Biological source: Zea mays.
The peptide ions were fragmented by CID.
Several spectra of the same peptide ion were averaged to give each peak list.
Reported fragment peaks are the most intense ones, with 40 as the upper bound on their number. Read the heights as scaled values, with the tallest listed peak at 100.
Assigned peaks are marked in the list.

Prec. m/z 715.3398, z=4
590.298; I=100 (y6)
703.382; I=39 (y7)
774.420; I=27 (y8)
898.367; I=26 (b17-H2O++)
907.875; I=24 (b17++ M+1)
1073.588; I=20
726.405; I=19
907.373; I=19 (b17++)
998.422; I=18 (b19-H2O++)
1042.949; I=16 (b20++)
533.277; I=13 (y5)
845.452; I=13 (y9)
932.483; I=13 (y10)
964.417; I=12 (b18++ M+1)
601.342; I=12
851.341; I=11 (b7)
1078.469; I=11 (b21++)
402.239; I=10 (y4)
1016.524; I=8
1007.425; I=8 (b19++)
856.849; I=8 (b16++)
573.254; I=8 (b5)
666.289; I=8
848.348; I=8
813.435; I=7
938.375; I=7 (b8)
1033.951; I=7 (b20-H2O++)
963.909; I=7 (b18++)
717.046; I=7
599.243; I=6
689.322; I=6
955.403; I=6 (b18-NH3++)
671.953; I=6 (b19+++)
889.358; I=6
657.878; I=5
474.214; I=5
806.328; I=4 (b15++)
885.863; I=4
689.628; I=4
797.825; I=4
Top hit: RAESEYDSFGTGHSSTTISAALGMAVGR
Posterior probability: 90%
PTMs: none
Explained intensity: 76%
Backbone bonds with an ion: 13 of 27
Residues whose order the peaks leave open: R1-E5, Y6-D7, F9-S15, A25-R28